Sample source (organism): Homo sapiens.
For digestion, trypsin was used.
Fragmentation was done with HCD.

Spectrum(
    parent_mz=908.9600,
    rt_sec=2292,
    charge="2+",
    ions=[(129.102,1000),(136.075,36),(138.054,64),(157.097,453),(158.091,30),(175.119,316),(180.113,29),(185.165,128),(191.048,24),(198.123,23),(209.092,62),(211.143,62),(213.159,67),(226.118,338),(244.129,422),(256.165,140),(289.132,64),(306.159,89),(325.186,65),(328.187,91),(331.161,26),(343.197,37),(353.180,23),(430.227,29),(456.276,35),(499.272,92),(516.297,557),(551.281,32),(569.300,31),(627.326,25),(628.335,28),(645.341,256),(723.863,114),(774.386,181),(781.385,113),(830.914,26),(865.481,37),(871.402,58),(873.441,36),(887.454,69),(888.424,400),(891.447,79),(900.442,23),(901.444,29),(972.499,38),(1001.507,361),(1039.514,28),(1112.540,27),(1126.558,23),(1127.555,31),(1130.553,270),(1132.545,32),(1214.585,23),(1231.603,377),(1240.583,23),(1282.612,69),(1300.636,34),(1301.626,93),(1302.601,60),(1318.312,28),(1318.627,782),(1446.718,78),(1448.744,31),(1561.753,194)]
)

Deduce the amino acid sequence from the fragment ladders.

The 2+ precursor at m/z 908.9600 corresponds to a neutral mass of 1815.905 Da.

The y-ion series, read from the C-terminus, with a start of 19.018 (water plus a proton):
y1 175.119: +156.101 = R
y2 306.159: +131.040 = M
y4 516.297: +210.138 = possibly L/I + P
y5 645.341: +129.044 = E
y6 774.386: +129.045 = E
y7 888.424: +114.038 = N
y8 1001.507: +113.083 = L/I
y9 1130.553: +129.046 = E
y10 1231.603: +101.050 = T
y11 1318.627: +87.024 = S
y12 1446.718: +128.091 = K
y13 1561.753: +115.035 = D
Whole peptide (MH+) minus the last y ion: 255.16 = possibly R + V

b series, N-terminal residue first, counted from a proton (1.007):
b? 157.097: +156.090 = possibly R, or G + V
b? 256.165: +99.068 = V
b? 1301.626: +1045.461 = an open gap

From these steps alone: (156.090 Da)VDKSTELNEE(210.138 Da)MR. Each L may be isoleucine.

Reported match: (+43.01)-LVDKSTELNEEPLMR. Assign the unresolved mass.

- (+43.01)-L: calculated 156.090, observed 156.090
- PL: calculated 210.137, observed 210.138
The peptide's calculated mass is 1815.904 Da.

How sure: 99%
Ion assignments:
129.102 a1
157.097 b1
158.091 y1-NH3
175.119 y1
211.143 internal PL
244.129 internal DK
256.165 b2
289.132 y2-NH3
306.159 y2
331.161 internal DKS
343.197 a3
353.180 b3-H2O
430.227 internal VDKS
499.272 y4-NH3
516.297 y4
627.326 y5-H2O
645.341 y5
723.863 y12++
774.386 y6
781.385 y13++
830.914 y14++
871.402 y7-NH3
888.424 y7
900.442 prec-NH3++
1001.507 y8
1112.540 y9-H2O
1130.553 y9
1214.585 y10-NH3
1231.603 y10
1301.626 b11
1318.627 y11
1446.718 y12
1561.753 y13